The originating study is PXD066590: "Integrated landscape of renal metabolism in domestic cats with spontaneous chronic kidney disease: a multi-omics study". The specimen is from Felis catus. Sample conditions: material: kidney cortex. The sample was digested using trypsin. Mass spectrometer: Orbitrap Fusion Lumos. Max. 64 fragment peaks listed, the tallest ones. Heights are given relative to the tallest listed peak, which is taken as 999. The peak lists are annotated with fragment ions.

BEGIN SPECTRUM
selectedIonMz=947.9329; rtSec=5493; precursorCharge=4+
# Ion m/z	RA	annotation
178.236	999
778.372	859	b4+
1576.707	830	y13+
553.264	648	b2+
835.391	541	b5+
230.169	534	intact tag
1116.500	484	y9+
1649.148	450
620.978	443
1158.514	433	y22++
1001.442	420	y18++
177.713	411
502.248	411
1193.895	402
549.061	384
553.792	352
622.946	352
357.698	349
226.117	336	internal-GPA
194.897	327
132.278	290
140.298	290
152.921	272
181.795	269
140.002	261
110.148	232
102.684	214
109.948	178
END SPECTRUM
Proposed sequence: [TMT6plex]-YC[Carbamidomethyl]PQGPAADGGAVAAGDGPAEAPEYAPYRQEEASH
Assignment confidence: about even